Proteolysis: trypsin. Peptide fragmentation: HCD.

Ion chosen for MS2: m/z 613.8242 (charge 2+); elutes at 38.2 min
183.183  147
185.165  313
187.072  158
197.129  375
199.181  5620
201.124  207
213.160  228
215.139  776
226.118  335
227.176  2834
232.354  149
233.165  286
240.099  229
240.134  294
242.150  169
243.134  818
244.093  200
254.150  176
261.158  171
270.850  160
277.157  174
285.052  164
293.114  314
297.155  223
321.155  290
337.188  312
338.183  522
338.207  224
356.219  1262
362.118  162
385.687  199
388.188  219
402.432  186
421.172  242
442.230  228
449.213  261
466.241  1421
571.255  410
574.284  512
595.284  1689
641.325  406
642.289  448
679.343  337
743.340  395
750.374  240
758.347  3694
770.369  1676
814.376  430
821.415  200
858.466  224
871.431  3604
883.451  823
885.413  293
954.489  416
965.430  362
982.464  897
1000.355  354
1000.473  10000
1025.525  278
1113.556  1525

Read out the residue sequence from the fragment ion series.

A neutral mass of 1225.634 Da follows from the precursor at m/z 613.8242 with charge 2+.

With water plus a proton (19.018) as the starting point, the y ladder from the C-terminus reads:
y2 338.183: +319.165 = a gap that may be R + Y (this step gives no order)
y3 466.241: +128.058 = Q
y4 595.284: +129.043 = E
y5 758.347: +163.063 = Y
y6 871.431: +113.084 = L/I
y7 1000.473: +129.042 = E
y8 1113.556: +113.083 = L/I
Mass difference, last y ion to MH+: 113.09 = L/I

Take a proton (1.007) as the start and read the b series from the N-terminus:
b2 227.176: +226.169 = a mass that would fit L/I + L/I
b3 356.219: +129.043 = E

Putting the steps together: LLELYEQ[gap 319.165]. This is not a full sequence. L = Leu or Ile.

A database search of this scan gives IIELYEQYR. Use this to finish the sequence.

Gap 319.165 -> YR (319.164)
Its calculated mass is 1225.634 Da, and the precursor gives 1225.634.

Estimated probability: 99%
Identified fragments: 338.18: y2, 466.24: y3, 595.28: y4, 758.35: y5, 871.43: y6, 1000.47: y7, 1113.56: y8, 227.18: b2, 356.22: b3, 321.16: y2-NH3, 449.21: y3-NH3, 982.46: y7-H2O, 338.21: b3-H2O, 199.18: a2, 215.14: int IE-CO, 243.13: int IE, 277.16: int LY, 293.11: int YE, 421.17: int YEQ
Further peaks fit a co-eluting peptide: KGQTPEELAAATASM(+15.99)WK/3 at m/z 612.31, with 641.33: b6, 770.37: b7, 883.45: b8, 954.49: b9, 1025.53: b10